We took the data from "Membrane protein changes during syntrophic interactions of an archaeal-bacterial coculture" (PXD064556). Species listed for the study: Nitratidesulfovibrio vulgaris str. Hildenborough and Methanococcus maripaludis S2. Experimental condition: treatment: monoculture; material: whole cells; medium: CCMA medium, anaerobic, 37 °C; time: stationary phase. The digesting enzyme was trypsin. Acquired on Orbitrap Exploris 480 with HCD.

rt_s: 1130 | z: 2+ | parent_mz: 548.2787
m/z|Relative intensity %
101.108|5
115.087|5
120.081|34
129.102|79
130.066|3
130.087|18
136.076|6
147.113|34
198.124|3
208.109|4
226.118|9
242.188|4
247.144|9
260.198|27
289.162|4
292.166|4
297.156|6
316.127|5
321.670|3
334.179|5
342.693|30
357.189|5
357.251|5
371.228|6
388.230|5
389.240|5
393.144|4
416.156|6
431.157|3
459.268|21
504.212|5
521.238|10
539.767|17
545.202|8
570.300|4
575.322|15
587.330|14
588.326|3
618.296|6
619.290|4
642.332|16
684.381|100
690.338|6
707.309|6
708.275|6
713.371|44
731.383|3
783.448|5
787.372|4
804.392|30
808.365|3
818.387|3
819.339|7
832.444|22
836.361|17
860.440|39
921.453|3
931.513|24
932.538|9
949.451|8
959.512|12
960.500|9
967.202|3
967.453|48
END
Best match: KYNDWELK
Probability correct: 0.50
Close rivals: KYNDWEIK (0.50)
Annotation (top candidate):
101.11,a1
129.10,y1-H2O
130.09,y1-NH3
136.08,imm. Y
147.11,y1
242.19,y2-H2O
260.20,y2
292.17,b2
371.23,y3-H2O
389.24,y3
393.14,YND internal
416.16,NDW internal
431.16,DWE internal
504.21,b4-NH3
521.24,b4
539.77,parent-NH3²⁺
545.20,NDWE internal
575.32,y4
690.34,y5
707.31,b5
787.37,y6-NH3
804.39,y6
808.37,a6
819.34,b6-NH3
836.36,b6
921.45,a7
949.45,b7
967.45,y7
Looks chimeric with: RTAQGAGAFVPQAVGGR, charge 3, m/z 548.30; its peaks: y3 289.16, y4 388.23, y5 459.27, y6 587.33, b7 642.33, y7 684.38, b8 713.37, y8 783.45, b9 860.44, b10 959.51